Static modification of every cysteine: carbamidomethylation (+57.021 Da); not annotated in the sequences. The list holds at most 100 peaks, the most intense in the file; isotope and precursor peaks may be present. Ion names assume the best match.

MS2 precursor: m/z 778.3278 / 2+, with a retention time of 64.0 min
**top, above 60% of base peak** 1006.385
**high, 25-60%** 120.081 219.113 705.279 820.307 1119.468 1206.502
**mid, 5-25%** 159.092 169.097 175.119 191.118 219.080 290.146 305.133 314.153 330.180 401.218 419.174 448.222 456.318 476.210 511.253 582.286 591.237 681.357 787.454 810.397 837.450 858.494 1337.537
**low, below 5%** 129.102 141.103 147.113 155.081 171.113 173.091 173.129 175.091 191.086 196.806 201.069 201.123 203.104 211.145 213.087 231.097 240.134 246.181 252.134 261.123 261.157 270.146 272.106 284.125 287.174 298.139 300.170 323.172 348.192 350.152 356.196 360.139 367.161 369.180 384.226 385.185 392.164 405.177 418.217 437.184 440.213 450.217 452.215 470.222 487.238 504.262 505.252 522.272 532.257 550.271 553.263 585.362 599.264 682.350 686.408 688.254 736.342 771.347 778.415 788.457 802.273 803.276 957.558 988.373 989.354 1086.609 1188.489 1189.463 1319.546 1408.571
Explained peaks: 175.119 [y1 +R], 290.146 [y2 +D], 405.177 [y3 +D], 476.210 [y4 +A], 591.237 [y5 +D], 705.279 [y6 +N], 820.307 [y7 +D], 1006.385 [y8 +W], 1119.468 [y9 +L], 1206.502 [y10 +S], 1337.537 [y11 +M], 1408.571 [y12 +A], 219.113 [b2 +FA], 350.152 [b3 +M], 437.184 [b4 +S], 550.271 [b5 +L], 736.342 [b6 +W], 688.254 [y6-NH3], 988.373 [y8-H2O], 989.354 [y8-NH3], 1188.489 [y10-H2O], 419.174 [b4-H2O], 532.257 [b5-H2O], 191.118 [a2], 522.272 [a5], 173.129 [SL-CO internal], 191.086 [MS-CO internal], 201.069 [MS-H2O internal], 201.123 [SL internal], 219.080 [MS internal], 300.170 [LW internal], 120.081 [immonium F], 159.092 [immonium W]
Leading candidate: FAMSLWDNDADDR
How sure: 99%
Formula: C66H94N18O24S | Matched intensity: 67% | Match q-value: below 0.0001 | Order taken from the database: none

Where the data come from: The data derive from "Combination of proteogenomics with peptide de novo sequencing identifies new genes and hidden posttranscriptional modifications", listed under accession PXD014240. Taxonomy: Sordaria macrospora. Conditions of this sample: strain: R19027 (wild type); genotype: wild type; genome: PRJNA391581; material: mycelium; time: 7 days; medium: BMM liquid medium; method: trypsin digestion, pH 8. Digestion: trypsin.